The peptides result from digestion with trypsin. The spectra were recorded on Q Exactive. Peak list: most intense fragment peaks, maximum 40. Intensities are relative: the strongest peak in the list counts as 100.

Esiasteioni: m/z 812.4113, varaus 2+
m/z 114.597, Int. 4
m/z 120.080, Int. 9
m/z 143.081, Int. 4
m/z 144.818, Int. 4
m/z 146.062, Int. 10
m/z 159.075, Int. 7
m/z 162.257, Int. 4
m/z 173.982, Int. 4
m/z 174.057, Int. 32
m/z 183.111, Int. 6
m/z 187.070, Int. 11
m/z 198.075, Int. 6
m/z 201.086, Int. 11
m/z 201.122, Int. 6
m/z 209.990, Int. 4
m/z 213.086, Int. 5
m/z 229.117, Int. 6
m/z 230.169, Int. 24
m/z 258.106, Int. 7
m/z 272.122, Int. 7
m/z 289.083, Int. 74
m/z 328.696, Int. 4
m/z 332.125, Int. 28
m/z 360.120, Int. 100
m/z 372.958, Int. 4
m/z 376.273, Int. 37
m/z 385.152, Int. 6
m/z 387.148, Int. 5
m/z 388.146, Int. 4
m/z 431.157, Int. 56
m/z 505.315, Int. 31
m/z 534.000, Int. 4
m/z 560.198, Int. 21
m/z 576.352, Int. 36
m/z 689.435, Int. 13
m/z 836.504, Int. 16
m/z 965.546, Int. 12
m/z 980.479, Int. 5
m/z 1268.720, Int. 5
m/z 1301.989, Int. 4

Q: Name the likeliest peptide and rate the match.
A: [+42.0106]-MDAAEVEFLAEK[+229.1629] (confident, 99%)

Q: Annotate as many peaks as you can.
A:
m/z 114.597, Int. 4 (unknown)
m/z 120.080, Int. 9 (imm. F)
m/z 143.081, Int. 4 (AA internal)
m/z 144.818, Int. 4 (unknown)
m/z 146.062, Int. 10 (a1)
m/z 159.075, Int. 7 (DA-CO internal)
m/z 162.257, Int. 4 (unknown)
m/z 173.982, Int. 4 (unknown)
m/z 174.057, Int. 32 (b1)
m/z 183.111, Int. 6 (unknown)
m/z 187.070, Int. 11 (DA internal)
m/z 198.075, Int. 6 (unknown)
m/z 201.086, Int. 11 (AE internal)
m/z 201.122, Int. 6 (EV-CO internal)
m/z 209.990, Int. 4 (unknown)
m/z 213.086, Int. 5 (unknown)
m/z 229.117, Int. 6 (EV internal)
m/z 230.169, Int. 24 (tag ion)
m/z 258.106, Int. 7 (DAA internal)
m/z 272.122, Int. 7 (AAE internal)
m/z 289.083, Int. 74 (b2)
m/z 328.696, Int. 4 (unknown)
m/z 332.125, Int. 28 (a3)
m/z 360.120, Int. 100 (b3)
m/z 372.958, Int. 4 (unknown)
m/z 376.273, Int. 37 (y1)
m/z 385.152, Int. 6 (unknown)
m/z 387.148, Int. 5 (DAAE internal)
m/z 388.146, Int. 4 (unknown)
m/z 431.157, Int. 56 (b4)
m/z 505.315, Int. 31 (y2)
m/z 534.000, Int. 4 (unknown)
m/z 560.198, Int. 21 (b5)
m/z 576.352, Int. 36 (y3)
m/z 689.435, Int. 13 (y4)
m/z 836.504, Int. 16 (y5)
m/z 965.546, Int. 12 (y6)
m/z 980.479, Int. 5 (unknown)
m/z 1268.720, Int. 5 (unknown)
m/z 1301.989, Int. 4 (unknown)

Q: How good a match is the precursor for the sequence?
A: We calculate m/z 812.4105, so the error is +1.0 ppm.